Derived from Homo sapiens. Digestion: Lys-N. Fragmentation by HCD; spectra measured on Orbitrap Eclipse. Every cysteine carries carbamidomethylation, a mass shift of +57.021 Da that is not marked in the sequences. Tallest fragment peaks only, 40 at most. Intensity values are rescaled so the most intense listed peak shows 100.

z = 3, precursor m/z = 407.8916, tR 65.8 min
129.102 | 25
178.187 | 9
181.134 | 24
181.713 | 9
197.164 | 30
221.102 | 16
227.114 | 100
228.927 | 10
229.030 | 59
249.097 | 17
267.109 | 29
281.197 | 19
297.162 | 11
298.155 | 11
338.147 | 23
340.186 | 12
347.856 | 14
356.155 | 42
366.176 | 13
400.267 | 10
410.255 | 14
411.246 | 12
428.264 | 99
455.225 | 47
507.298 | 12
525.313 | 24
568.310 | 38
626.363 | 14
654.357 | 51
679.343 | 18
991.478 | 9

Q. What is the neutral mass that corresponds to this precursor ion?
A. 1220.653 Da = 3 × (m/z − 1.00728).

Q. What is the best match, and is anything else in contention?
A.
#1 KWLPELVEHA (near certain)

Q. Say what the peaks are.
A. y2 = 227.114 | y3 = 356.155 | y4 = 455.225 | y5 = 568.310 | b3 = 428.264 | b4 = 525.313 | b5 = 654.357 | y3-H2O = 338.147 | y6-H2O = 679.343 | b2-NH3 = 298.155 | b3-H2O = 410.255 | b3-NH3 = 411.246 | a3 = 400.267 | a5 = 626.363 | internal EH-H2O = 249.097 | internal EH = 267.109 | internal LPE = 340.186 | internal VEH = 366.176

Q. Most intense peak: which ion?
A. The peak at m/z 227.114 is y2: the last 2 residues (HA), charge 1+.